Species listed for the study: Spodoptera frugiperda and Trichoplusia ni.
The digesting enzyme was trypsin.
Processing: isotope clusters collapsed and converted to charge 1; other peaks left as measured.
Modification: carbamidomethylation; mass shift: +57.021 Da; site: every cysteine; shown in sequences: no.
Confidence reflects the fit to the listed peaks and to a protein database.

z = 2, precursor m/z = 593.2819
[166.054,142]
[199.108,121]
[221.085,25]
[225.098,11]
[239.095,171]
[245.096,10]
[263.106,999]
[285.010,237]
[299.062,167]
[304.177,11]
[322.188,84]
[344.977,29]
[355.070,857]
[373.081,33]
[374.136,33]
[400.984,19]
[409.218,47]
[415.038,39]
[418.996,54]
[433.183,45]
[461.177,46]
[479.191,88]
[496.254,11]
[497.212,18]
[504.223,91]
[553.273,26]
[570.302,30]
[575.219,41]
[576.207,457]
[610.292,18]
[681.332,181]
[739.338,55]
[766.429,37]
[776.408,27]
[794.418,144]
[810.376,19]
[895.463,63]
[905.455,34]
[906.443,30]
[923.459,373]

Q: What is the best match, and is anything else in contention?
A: ALHSSGQLEPM(ox), probability 98%

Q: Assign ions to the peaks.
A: 166.054 (y1) | 263.106 (y2) | 322.188 (b3) | 409.218 (b4) | 496.254 (b5) | 553.273 (b6) | 681.332 (b7) | 794.418 (b8) | 923.459 (b9) | 199.108 (y2-CH4SO) | 245.096 (y2-H2O) | 374.136 (y3-H2O) | 304.177 (b3-H2O) | 776.408 (b8-H2O) | 905.455 (b9-H2O) | 895.463 (a9) | 225.098 (HS internal)

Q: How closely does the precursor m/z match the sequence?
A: theoretical_mz=593.2821; error=-0.3 ppm.